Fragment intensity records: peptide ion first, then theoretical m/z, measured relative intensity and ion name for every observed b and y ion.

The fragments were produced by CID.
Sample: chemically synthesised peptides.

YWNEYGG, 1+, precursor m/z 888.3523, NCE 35
mass_to_charge:813.320 intensity:0.63 ann:b(6)
mass_to_charge:756.299 intensity:1.00 ann:b(5)
mass_to_charge:725.289 intensity:0.02 ann:y(6)
mass_to_charge:593.235 intensity:0.44 ann:b(4)
mass_to_charge:539.210 intensity:0.09 ann:y(5)
mass_to_charge:464.193 intensity:0.10 ann:b(3)
mass_to_charge:350.150 intensity:0.10 ann:b(2)
mass_to_charge:296.124 intensity:0.01 ann:y(3)

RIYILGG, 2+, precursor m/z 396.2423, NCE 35
mass_to_charge:716.445 intensity:0.04 ann:b(6)
mass_to_charge:659.424 intensity:1.00 ann:b(5)
mass_to_charge:546.340 intensity:0.21 ann:b(4)
mass_to_charge:433.256 intensity:0.02 ann:b(3)
mass_to_charge:359.229 intensity:0.84 ann:y(4)
mass_to_charge:330.216 intensity:0.07 ann:b(5)++
mass_to_charge:246.145 intensity:0.12 ann:y(3)
mass_to_charge:133.061 intensity:0.28 ann:y(2)

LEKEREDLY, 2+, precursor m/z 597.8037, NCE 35
mass_to_charge:1081.516 intensity:0.01 ann:y(8)
mass_to_charge:1013.526 intensity:0.09 ann:b(8)
mass_to_charge:952.473 intensity:0.08 ann:y(7)
mass_to_charge:900.442 intensity:0.14 ann:b(7)
mass_to_charge:824.378 intensity:0.08 ann:y(6)
mass_to_charge:785.415 intensity:0.03 ann:b(6)
mass_to_charge:695.336 intensity:0.06 ann:y(5)
mass_to_charge:656.373 intensity:0.02 ann:b(5)
mass_to_charge:541.262 intensity:0.10 ann:y(8)++
mass_to_charge:539.235 intensity:0.05 ann:y(4)
mass_to_charge:507.267 intensity:1.00 ann:b(8)++
mass_to_charge:500.271 intensity:0.08 ann:b(4)
mass_to_charge:476.740 intensity:0.43 ann:y(7)++
mass_to_charge:450.725 intensity:0.17 ann:b(7)++
mass_to_charge:393.211 intensity:0.03 ann:b(6)++
mass_to_charge:371.229 intensity:0.02 ann:b(3)
mass_to_charge:328.690 intensity:0.02 ann:b(5)++
mass_to_charge:295.165 intensity:0.05 ann:y(2)
mass_to_charge:250.639 intensity:0.01 ann:b(4)++
mass_to_charge:243.134 intensity:0.06 ann:b(2)
mass_to_charge:182.081 intensity:0.05 ann:y(1)

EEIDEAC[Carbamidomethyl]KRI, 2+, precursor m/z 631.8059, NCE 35
mass_to_charge:1004.519 intensity:0.17 ann:y(8)
mass_to_charge:975.409 intensity:0.02 ann:b(8)
mass_to_charge:891.435 intensity:0.50 ann:y(7)
mass_to_charge:847.314 intensity:0.02 ann:b(7)
mass_to_charge:776.408 intensity:0.52 ann:y(6)
mass_to_charge:687.283 intensity:0.02 ann:b(6)
mass_to_charge:647.366 intensity:0.40 ann:y(5)
mass_to_charge:616.246 intensity:0.03 ann:b(5)
mass_to_charge:576.329 intensity:0.25 ann:y(4)
mass_to_charge:567.285 intensity:0.29 ann:y(9)++
mass_to_charge:566.259 intensity:1.00 ann:b(9)++
mass_to_charge:502.763 intensity:0.99 ann:y(8)++
mass_to_charge:488.208 intensity:0.01 ann:b(8)++
mass_to_charge:487.203 intensity:0.06 ann:b(4)
mass_to_charge:446.221 intensity:0.27 ann:y(7)++
mass_to_charge:416.298 intensity:0.12 ann:y(3)
mass_to_charge:388.708 intensity:0.25 ann:y(6)++
mass_to_charge:372.177 intensity:0.06 ann:b(3)
mass_to_charge:324.187 intensity:0.01 ann:y(5)++
mass_to_charge:288.203 intensity:0.13 ann:y(2)
mass_to_charge:259.092 intensity:0.14 ann:b(2)

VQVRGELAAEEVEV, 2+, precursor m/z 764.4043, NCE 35
mass_to_charge:1300.674 intensity:0.03 ann:y(12)
mass_to_charge:1281.680 intensity:0.34 ann:b(12)
mass_to_charge:1201.606 intensity:0.02 ann:y(11)
mass_to_charge:1182.611 intensity:0.17 ann:b(11)
mass_to_charge:1053.569 intensity:0.21 ann:b(10)
mass_to_charge:1045.505 intensity:0.02 ann:y(10)
mass_to_charge:924.526 intensity:0.24 ann:b(9)
mass_to_charge:859.441 intensity:0.04 ann:y(8)
mass_to_charge:853.489 intensity:0.20 ann:b(8)
mass_to_charge:782.452 intensity:0.15 ann:b(7)
mass_to_charge:746.357 intensity:0.30 ann:y(7)
mass_to_charge:714.870 intensity:0.11 ann:y(13)++
mass_to_charge:705.865 intensity:1.00 ann:b(13)++
mass_to_charge:675.320 intensity:0.08 ann:y(6)
mass_to_charge:669.368 intensity:0.09 ann:b(6)
mass_to_charge:650.841 intensity:0.01 ann:y(12)++
mass_to_charge:641.344 intensity:0.68 ann:b(12)++
mass_to_charge:604.282 intensity:0.08 ann:y(5)
mass_to_charge:601.307 intensity:0.01 ann:y(11)++
mass_to_charge:591.809 intensity:0.65 ann:b(11)++
mass_to_charge:527.288 intensity:0.07 ann:b(10)++
mass_to_charge:483.304 intensity:0.03 ann:b(4)
mass_to_charge:475.240 intensity:0.03 ann:y(4)
mass_to_charge:346.197 intensity:0.04 ann:y(3)
mass_to_charge:327.203 intensity:0.01 ann:b(3)
mass_to_charge:247.129 intensity:0.04 ann:y(2)

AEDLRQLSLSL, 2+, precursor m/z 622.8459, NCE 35
mass_to_charge:1113.590 intensity:0.04 ann:b(10)
mass_to_charge:1044.605 intensity:0.05 ann:y(9)
mass_to_charge:1026.558 intensity:1.00 ann:b(9)
mass_to_charge:929.578 intensity:0.03 ann:y(8)
mass_to_charge:913.474 intensity:0.34 ann:b(8)
mass_to_charge:826.442 intensity:0.77 ann:b(7)
mass_to_charge:816.494 intensity:0.06 ann:y(7)
mass_to_charge:713.358 intensity:0.10 ann:b(6)
mass_to_charge:660.393 intensity:0.05 ann:y(6)
mass_to_charge:587.327 intensity:0.06 ann:y(10)++
mass_to_charge:585.299 intensity:0.12 ann:b(5)
mass_to_charge:557.299 intensity:0.56 ann:b(10)++
mass_to_charge:532.334 intensity:0.06 ann:y(5)
mass_to_charge:522.806 intensity:0.08 ann:y(9)++
mass_to_charge:513.783 intensity:0.35 ann:b(9)++
mass_to_charge:457.241 intensity:0.08 ann:b(8)++
mass_to_charge:429.198 intensity:0.02 ann:b(4)
mass_to_charge:419.250 intensity:0.18 ann:y(4)
mass_to_charge:413.725 intensity:0.02 ann:b(7)++
mass_to_charge:332.218 intensity:0.08 ann:y(3)
mass_to_charge:316.114 intensity:0.04 ann:b(3)
mass_to_charge:219.134 intensity:0.36 ann:y(2)
mass_to_charge:201.087 intensity:0.09 ann:b(2)